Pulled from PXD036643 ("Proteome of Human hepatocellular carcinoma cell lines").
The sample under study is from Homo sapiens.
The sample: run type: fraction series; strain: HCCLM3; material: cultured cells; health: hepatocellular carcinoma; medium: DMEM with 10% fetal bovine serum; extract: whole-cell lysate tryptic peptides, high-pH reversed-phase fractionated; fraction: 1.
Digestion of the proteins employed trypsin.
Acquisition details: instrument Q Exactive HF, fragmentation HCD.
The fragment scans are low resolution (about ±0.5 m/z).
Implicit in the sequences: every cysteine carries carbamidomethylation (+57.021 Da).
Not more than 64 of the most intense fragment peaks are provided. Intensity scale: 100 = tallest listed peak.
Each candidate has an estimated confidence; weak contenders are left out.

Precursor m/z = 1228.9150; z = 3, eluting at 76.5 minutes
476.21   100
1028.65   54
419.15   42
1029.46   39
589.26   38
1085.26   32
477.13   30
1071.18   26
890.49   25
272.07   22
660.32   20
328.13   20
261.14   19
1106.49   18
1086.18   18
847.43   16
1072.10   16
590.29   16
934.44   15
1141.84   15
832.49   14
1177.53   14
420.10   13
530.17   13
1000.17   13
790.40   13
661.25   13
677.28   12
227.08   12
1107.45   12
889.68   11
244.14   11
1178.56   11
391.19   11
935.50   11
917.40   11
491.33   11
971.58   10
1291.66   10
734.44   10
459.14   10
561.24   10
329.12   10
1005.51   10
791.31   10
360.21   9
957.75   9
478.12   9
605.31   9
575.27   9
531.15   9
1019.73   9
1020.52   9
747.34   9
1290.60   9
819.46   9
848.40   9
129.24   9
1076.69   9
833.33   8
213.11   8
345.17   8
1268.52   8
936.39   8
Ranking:
  CQ[Ammonia-loss]FGLAQECLHHAQDYGGLLLLATASGNANMVNK, 75%
Ion assignments:
476.21   100 b4
1028.65   54 b18 2+
419.15   42 b3
1029.46   39 ?
589.26   38 b5
1085.26   32 b19 2+
477.13   30 b4 iso1
1071.18   26 ?
890.49   25 ?
272.07   22 b2
660.32   20 b6
328.13   20 ?
261.14   19 y2
1106.49   18 y11
1086.18   18 ?
847.43   16 y8
1072.10   16 ?
590.29   16 b5 iso1
934.44   15 y9
1141.84   15 b20 2+
832.49   14 b14 2+ or y24 3+
1177.53   14 y12
420.10   13 b3 iso1
530.17   13 ?
1000.17   13 b17 2+
790.40   13 y7
661.25   13 ?
677.28   12 ?
227.08   12 ?
1107.45   12 y11 iso1
889.68   11 ?
244.14   11 y2-NH3 or a2
1178.56   11 y12 iso1
391.19   11 a3
935.50   11 y9 iso1
917.40   11 b8
491.33   11 y4
971.58   10 b16 2+
1291.66   10 ?
734.44   10 ?
459.14   10 b4-NH3
561.24   10 a5
329.12   10 ?
1005.51   10 y10
791.31   10 ?
360.21   9 y3
957.75   9 ?
478.12   9 ?
605.31   9 y5
575.27   9 ?
531.15   9 ?
1019.73   9 ?
1020.52   9 ?
747.34   9 ?
1290.60   9 y13 or b23 2+
819.46   9 ?
848.40   9 y8 iso1
129.24   9 ?
1076.69   9 ?
833.33   8 ?
213.11   8 ?
345.17   8 ?
1268.52   8 ?
936.39   8 ?